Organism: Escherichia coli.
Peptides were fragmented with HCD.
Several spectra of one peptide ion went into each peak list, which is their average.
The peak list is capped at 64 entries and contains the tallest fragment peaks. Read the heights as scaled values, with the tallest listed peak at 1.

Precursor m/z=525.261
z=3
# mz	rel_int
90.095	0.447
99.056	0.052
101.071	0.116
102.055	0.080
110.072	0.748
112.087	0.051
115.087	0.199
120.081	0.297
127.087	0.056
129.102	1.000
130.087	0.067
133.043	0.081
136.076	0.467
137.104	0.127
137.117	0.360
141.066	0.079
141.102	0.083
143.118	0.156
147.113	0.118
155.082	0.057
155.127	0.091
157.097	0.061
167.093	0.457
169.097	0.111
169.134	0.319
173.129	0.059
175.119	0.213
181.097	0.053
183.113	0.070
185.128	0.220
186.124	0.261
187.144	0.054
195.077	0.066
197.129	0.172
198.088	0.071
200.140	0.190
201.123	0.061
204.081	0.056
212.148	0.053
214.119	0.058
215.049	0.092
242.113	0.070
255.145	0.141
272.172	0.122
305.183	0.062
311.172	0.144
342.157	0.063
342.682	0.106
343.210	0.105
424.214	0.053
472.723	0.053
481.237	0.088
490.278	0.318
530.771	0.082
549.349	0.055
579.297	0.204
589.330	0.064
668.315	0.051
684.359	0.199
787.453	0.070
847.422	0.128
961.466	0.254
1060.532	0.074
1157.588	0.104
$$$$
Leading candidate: [Carbamidomethyl]-ACGKPVNYH[Carbamidomethyl]FAPR, 60%; or ACGK[Carbamidomethyl]PVNYH[Carbamidomethyl]FAPR, 40%
The doubt is over which residue is modified.
Species: Escherichia coli
Peak identities (best match): 101.071 a1, 110.072 immonium H, 112.087 immonium R-NH3, 120.081 immonium F, 136.076 immonium Y, 175.119 y1, 204.081 a2, 255.145 y2-NH3, 272.172 y2, 311.172 internal PVN, 342.682 y5^2, 343.210 y3, 424.214 y6^2, 472.723 y7-NH3^2, 481.237 y7^2, 490.278 y4, 530.771 y8^2, 579.297 y9^2, 668.315 internal PVNYH[Carbamidomethyl], 684.359 y5, 847.422 y6, 961.466 y7, 1060.532 y8, 1157.588 y9